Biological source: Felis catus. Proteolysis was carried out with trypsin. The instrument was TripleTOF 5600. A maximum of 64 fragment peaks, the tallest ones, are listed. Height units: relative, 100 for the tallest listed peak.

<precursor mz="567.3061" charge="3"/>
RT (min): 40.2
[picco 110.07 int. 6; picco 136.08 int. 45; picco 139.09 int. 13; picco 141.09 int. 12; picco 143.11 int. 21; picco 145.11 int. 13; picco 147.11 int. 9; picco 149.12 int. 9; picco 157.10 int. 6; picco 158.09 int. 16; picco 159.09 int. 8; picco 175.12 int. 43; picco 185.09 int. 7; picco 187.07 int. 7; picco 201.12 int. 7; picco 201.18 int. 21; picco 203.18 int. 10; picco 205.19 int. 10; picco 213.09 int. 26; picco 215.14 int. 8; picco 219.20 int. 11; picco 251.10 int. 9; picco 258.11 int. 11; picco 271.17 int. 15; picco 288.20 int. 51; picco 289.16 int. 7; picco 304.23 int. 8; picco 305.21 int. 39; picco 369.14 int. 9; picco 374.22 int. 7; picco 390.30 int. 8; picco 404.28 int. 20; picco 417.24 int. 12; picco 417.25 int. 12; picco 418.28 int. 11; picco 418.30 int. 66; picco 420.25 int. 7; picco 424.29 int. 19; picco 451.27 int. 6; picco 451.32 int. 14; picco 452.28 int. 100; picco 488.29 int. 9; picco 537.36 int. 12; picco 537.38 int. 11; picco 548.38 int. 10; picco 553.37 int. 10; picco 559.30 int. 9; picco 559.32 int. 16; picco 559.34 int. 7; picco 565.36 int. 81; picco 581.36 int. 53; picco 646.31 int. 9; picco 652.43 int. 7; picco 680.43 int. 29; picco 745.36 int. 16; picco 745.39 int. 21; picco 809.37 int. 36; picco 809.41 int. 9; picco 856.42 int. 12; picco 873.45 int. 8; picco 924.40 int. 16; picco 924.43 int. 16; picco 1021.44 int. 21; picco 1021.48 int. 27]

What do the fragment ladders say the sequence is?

Precursor m/z 567.3061 at 3+ works out to 1698.896 Da neutral mass.

y ladder as read from the C-terminus, with water plus a proton (19.018) as the base:
y1 175.12: +156.10 = R
y2 288.20: +113.08 = L/I
y3 417.25: +129.05 = E
y4 488.29: +71.04 = A
y5 559.32: +71.03 = A
y 745.39: +186.07 = perhaps W, or A + D, or E + G (order unknown)
y 873.45: +128.06 = Q
From the final y ion to the full peptide (MH+): 826.45 = a gap that this step does not resolve

b series from the N-terminal end, starting value H+ (1.007):
b1 418.30: +417.29 = L/I with the terminal +304.21
b2 581.36: +163.06 = Y
b3 680.43: +99.07 = V

Given the precursor mass, the b ion at 680.43 and the y ion at 873.45 break bonds that are 147.03 apart: F

The steps fix [iTRAQ8plex]-LYVFQ[gap 186.07]AAELR, where a mass stands for residues that they leave open. L is written for L/I.

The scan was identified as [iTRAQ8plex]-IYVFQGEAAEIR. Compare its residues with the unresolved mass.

The gap of 186.07 is GE, calculated 186.064.
Total: 1698.925 Da calculated, 1698.896 Da from the precursor.

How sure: 0.90
Assignments:
418.30,b1
581.36,b2
288.20,y2
136.08,Y immonium
175.12,y1
680.43,b3
745.39,y7
559.32,y5
158.09,y1-NH3
271.17,y2-NH3
856.42,y8-NH3
417.25,y3
258.11,int(GEA)
553.37,a2
488.29,y4
390.30,a1
873.45,y8
652.43,a3